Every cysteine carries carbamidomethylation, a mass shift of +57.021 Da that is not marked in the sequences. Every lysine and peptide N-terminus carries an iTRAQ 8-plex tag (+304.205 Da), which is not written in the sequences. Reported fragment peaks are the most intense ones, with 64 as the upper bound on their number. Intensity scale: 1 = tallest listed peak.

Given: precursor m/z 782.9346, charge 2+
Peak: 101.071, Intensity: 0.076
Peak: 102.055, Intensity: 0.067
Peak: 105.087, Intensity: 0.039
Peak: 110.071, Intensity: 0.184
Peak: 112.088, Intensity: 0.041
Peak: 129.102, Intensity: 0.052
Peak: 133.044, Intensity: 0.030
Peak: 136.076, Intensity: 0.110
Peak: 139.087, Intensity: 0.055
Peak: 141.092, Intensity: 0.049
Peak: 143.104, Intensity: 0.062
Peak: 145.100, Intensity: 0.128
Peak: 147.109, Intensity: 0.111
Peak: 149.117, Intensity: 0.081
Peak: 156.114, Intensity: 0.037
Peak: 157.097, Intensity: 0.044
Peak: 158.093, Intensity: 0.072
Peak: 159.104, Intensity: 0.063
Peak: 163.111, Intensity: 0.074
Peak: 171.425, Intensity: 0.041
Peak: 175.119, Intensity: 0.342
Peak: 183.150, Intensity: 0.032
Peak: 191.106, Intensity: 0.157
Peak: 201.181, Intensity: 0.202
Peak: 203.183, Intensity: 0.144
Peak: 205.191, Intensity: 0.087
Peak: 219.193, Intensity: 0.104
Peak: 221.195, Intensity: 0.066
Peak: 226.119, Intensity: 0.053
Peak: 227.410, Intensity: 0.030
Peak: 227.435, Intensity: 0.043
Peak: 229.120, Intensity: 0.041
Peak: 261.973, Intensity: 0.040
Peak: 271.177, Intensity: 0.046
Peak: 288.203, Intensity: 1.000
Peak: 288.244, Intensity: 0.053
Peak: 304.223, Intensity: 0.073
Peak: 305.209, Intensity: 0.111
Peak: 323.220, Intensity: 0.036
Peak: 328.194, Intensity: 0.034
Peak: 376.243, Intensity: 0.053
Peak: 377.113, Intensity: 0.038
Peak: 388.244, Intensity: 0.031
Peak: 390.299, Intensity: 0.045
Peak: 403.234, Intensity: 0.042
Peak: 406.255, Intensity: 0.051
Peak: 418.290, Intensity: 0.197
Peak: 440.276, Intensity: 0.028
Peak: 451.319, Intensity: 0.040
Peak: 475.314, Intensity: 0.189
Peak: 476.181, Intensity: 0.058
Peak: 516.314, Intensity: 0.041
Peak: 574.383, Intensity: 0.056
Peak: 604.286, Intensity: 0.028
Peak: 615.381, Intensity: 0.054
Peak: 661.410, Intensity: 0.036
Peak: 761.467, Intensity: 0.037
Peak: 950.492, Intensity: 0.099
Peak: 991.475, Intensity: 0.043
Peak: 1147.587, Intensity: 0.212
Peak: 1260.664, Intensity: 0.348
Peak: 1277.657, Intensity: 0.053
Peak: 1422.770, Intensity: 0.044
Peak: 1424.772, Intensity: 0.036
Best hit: LGVSCEVIDLR
Assignment confidence: near certain
Competing matches: nothing close
Modifications: only the fixed ones
Precursor error: -3.2 ppm
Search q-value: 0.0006
Peak labels: 102.06: immonium E, 112.09: immonium R-17, 129.10: GV-28 internal, 133.04: immonium C(cam), 157.10: GV internal, 158.09: y1-17, 175.12: y1, 229.12: EV internal, 271.18: y2-17, 288.20: y2, 377.11: SCE internal, 390.30: a1, 403.23: y3, 418.29: b1, 475.31: b2, 476.18: VSCE internal, 516.31: y4, 574.38: b3, 615.38: y5, 661.41: b4, 950.49: b6, 991.48: y8, 1147.59: y10, 1277.66: b9

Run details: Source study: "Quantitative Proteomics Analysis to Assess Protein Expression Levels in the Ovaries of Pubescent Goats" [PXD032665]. Species sampled: Capra hircus. Digestion was done with trypsin. Instrument | Q Exactive HF.